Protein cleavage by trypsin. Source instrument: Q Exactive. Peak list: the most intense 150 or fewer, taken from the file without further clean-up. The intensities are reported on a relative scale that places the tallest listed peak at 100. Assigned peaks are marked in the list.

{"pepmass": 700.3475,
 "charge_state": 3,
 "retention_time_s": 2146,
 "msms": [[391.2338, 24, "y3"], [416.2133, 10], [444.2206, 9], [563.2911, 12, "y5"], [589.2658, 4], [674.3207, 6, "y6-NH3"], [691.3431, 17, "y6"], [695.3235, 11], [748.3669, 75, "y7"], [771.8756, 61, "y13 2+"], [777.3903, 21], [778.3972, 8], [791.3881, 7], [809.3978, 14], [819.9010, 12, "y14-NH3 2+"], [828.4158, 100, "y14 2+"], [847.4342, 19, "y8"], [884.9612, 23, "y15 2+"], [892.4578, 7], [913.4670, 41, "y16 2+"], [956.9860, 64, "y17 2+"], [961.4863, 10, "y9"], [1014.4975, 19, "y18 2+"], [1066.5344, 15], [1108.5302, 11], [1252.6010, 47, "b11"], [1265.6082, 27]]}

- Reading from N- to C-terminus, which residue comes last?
  Lysine, written K.

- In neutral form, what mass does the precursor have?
  A neutral mass of 2098.021 Da follows from (m/z − 1.00728) × 3.

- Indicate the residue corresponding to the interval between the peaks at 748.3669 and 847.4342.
  Measured gap 99.0673 versus residue mass 99.0684: a match to valine (V).

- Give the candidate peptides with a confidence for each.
  ADSGLIYRDFNVGQGDFPK [99%]

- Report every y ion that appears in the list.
  y3, y5, y6, y7, y8, y9, y13, y14, y15, y16, y17 and y18.

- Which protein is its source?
  Peptidyl-prolyl cis-trans isomerase FKBP20-2, chloroplastic (FKBP20-2, Q0WRJ7), residues 118 to 136; number of other genes with the same peptide: 3.

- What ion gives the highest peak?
  The peak at m/z 828.4158 belongs to y14 2+, i.e. the last 14 residues (IYRDFNVGQGDFPK), charge 2+.